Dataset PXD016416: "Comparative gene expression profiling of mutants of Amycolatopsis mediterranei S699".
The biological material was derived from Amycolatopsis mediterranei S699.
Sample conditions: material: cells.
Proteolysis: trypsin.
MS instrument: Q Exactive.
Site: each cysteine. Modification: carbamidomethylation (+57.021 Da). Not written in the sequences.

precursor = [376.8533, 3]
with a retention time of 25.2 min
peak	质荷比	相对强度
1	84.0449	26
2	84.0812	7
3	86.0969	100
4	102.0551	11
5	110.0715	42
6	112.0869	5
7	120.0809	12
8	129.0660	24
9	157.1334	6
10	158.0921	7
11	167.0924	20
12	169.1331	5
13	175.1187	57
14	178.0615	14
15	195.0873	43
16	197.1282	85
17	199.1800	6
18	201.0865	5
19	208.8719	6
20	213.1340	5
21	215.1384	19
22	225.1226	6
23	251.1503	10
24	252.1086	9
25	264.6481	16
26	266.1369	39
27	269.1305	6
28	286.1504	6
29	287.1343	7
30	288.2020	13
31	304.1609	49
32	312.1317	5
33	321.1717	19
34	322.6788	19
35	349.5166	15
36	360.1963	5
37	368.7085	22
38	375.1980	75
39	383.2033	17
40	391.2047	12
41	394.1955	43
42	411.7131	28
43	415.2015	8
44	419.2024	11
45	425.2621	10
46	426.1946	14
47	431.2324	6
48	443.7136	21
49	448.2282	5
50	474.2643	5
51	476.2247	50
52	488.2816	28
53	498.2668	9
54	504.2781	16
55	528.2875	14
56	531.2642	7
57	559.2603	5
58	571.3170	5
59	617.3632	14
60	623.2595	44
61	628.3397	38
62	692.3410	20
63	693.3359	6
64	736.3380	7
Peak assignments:
* 175.1187 = y1
* 304.1609 = y2
* 375.1980 = y3
* 488.2816 = y4
* 692.3410 = y6
* 415.2015 = y7^2+
* 443.7136 = y8^2+
* 158.0921 = y1-NH3
* 286.1504 = y2-H2O
* 287.1343 = y2-NH3
* 571.3170 = y5-CH4SO
* 628.3397 = y6-CH4SO
* 383.2033 = y7-CH4SO^2+
* 411.7131 = y8-CH4SO^2+
* 225.1226 = b2-H2O
* 419.2024 = b4-H2O
* 476.2247 = b5-H2O
* 623.2595 = b6-H2O
* 312.1317 = b6-H2O^2+
* 736.3380 = b7-H2O
* 102.0551 = a1
* 215.1384 = a2
* 167.0924 = internal-GH-CO
* 195.0873 = internal-GH
* 201.0865 = internal-AE
* 252.1086 = internal-GHG
* 84.0449 = imm(E-H2O)
* 86.0969 = imm(L/I)
* 110.0715 = imm(H)
* 112.0869 = imm(R-NH3)
Candidate: EIGHGM[+15.9949]LAER
How sure: very high, 99%
Modifications: oxidation on M6
Error: -1.1 ppm
Backbone bonds with an ion: 7 of 9
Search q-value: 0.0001
From protein: Polyribonucleotide nucleotidyltransferase (pnp, A0A9R0UBP2)